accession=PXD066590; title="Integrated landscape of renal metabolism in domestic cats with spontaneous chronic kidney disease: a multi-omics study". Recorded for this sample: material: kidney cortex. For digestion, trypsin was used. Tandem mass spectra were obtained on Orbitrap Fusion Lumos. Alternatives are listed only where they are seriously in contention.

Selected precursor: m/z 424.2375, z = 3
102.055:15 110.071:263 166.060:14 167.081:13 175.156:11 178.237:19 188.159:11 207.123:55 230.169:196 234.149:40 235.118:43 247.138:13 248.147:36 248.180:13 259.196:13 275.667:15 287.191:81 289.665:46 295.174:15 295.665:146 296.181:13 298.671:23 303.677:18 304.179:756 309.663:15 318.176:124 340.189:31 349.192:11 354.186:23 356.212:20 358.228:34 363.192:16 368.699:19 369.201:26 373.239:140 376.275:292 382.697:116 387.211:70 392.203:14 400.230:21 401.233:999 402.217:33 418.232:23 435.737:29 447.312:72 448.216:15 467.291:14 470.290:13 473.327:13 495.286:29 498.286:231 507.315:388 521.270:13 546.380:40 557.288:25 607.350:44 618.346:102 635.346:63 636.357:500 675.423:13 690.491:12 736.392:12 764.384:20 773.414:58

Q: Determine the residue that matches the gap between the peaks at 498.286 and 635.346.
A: The residue mass of histidine (H) is 137.059, which matches the gap of 137.060.

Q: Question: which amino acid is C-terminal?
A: Lysine, written K.

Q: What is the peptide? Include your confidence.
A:
1. (+229.16)-GNPHEMK(+229.16) (confident, 99%)

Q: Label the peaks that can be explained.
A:
* 376.28 = y1
* 507.32 = y2
* 636.36 = y3
* 773.41 = y4
* 387.21 = y4++
* 435.74 = y5++
* 287.19 = b1
* 401.23 = b2
* 498.29 = b3
* 635.35 = b4
* 318.18 = b4++
* 764.38 = b5
* 382.70 = b5++
* 448.22 = b6++
* 618.35 = y3-H2O
* 309.66 = b4-NH3++
* 259.20 = a1
* 373.24 = a2
* 470.29 = a3
* 607.35 = a4
* 736.39 = a5
* 418.23 = prec-H2O+++
* 207.12 = int PH-CO
* 235.12 = int PH
* 102.06 = E immonium
* 110.07 = H immonium
* 230.17 = whole tag

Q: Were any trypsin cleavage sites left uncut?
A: No, none.

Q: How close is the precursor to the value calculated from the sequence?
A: Compared with the calculated m/z (424.2375), the error amounts to +0.1 ppm.

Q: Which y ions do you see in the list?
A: y1, y2, y3, y4 and y5.